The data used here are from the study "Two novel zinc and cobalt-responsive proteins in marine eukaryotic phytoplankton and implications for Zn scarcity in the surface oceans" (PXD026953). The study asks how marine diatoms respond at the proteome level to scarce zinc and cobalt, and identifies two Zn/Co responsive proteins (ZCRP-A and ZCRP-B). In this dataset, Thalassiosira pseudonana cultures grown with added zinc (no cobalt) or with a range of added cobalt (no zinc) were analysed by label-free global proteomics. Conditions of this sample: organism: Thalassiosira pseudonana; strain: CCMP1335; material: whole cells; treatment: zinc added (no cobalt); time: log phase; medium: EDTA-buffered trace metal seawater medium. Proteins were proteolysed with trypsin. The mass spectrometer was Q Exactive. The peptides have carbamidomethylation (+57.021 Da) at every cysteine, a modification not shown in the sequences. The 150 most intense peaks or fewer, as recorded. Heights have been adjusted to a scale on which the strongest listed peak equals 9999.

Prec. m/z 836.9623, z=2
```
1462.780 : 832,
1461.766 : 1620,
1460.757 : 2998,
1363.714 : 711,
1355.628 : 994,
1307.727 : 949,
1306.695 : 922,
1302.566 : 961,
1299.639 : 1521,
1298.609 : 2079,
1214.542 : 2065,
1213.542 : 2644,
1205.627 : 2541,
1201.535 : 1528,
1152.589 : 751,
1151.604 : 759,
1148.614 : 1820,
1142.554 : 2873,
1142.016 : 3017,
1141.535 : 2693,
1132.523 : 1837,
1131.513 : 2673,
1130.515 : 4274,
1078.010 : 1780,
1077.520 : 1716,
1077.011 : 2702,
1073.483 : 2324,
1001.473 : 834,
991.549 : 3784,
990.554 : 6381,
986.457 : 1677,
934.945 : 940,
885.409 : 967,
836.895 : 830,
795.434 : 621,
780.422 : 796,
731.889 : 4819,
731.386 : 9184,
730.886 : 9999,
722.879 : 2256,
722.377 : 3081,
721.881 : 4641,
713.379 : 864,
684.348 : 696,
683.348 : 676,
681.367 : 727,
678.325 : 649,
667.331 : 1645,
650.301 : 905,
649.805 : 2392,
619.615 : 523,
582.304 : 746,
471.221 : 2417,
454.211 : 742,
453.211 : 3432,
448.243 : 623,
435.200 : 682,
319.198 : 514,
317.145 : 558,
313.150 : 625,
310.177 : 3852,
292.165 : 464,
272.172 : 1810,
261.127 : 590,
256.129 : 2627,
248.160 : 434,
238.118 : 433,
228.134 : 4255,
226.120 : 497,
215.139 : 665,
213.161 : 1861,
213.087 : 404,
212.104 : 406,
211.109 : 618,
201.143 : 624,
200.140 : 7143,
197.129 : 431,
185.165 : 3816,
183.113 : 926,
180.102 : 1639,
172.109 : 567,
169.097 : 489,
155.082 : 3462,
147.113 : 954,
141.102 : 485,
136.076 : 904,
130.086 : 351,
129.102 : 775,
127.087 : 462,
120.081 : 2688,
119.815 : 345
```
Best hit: VIPGTGGTPIIEVEYK (99%)
Calculated monoisotopic mass: 1671.9083 Da
Intensity explained: 47%
Cleavages seen: 10 of 15
Observed mass: 1671.910 Da
Stretches of unproven order: V1-I2, G7-T8, E12-E14
Marked peaks:
y1 147.113
y2 310.177
y5 667.331
y8 990.554
y10 1148.614
y11 1205.627
y12 1306.695
y13 1363.714
y14 1460.757
y14(2+) 730.886
b2 213.161
b9 780.422
y1-H2O 129.102
y1-NH3 130.086
y2-H2O 292.165
y14-H2O(2+) 721.881
a2 185.165
int PGT-H2O 238.118
int PGT 256.129
int PGTG 313.150
int TGGT 317.145
int PGTGGT 471.221
immonium Y 136.076
y14-H2O(2+) isotope 722.377
y14-H2O(2+) 2nd isotope 722.879
y14(2+) isotope 731.386
y14(2+) 2nd isotope 731.889
y8 isotope 991.549
y14 isotope 1461.766
y14 2nd isotope 1462.780